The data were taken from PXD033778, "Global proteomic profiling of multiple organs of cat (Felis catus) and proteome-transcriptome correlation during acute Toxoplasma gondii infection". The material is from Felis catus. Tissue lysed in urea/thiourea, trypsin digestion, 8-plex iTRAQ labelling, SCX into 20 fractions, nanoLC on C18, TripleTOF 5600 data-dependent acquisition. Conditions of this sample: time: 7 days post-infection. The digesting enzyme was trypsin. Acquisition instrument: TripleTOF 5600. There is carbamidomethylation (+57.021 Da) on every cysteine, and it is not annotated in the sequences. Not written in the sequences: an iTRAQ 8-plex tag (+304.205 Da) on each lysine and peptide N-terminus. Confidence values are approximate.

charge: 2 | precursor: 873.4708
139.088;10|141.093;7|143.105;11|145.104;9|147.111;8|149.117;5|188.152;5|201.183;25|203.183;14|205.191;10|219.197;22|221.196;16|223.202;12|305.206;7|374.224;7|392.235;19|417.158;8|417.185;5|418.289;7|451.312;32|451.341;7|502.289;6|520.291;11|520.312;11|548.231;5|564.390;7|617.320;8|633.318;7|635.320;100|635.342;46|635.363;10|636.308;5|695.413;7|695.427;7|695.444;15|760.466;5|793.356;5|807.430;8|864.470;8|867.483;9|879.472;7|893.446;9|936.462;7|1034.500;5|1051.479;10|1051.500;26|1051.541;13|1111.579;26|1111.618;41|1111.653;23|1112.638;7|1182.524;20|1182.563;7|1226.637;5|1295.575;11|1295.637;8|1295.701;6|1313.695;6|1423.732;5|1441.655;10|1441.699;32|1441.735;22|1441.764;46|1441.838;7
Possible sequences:
- SQDPFGDMLK [99%]
Modifications: only the fixed ones
Precursor mass error: -0.5 ppm
Bond coverage: 7 of 9
Organism: Felis catus
Precursor neutral mass: 1744.927 Da
Fragment ions:
139.088;10 n/a|141.093;7 n/a|143.105;11 n/a|145.104;9 n/a|147.111;8 n/a|149.117;5 n/a|188.152;5 n/a|201.183;25 n/a|203.183;14 n/a|205.191;10 n/a|219.197;22 n/a|221.196;16 n/a|223.202;12 n/a|305.206;7 n/a|374.224;7 n/a|392.235;19 n/a|417.158;8 n/a|417.185;5 n/a|418.289;7 n/a|451.312;32 y1|451.341;7 n/a|502.289;6 b2-H2O|520.291;11 n/a|520.312;11 b2|548.231;5 n/a|564.390;7 n/a|617.320;8 b3-H2O|633.318;7 n/a|635.320;100 b3|635.342;46 n/a|635.363;10 n/a|636.308;5 n/a|695.413;7 n/a|695.427;7 n/a|695.444;15 y3|760.466;5 n/a|793.356;5 n/a|807.430;8 n/a|864.470;8 precursor-H2O 2+|867.483;9 y5|879.472;7 n/a|893.446;9 n/a|936.462;7 b6|1034.500;5 n/a|1051.479;10 n/a|1051.500;26 b7|1051.541;13 n/a|1111.579;26 n/a|1111.618;41 y7|1111.653;23 n/a|1112.638;7 n/a|1182.524;20 b8|1182.563;7 n/a|1226.637;5 y8|1295.575;11 n/a|1295.637;8 b9|1295.701;6 n/a|1313.695;6 n/a|1423.732;5 n/a|1441.655;10 n/a|1441.699;32 n/a|1441.735;22 n/a|1441.764;46 n/a|1441.838;7 n/a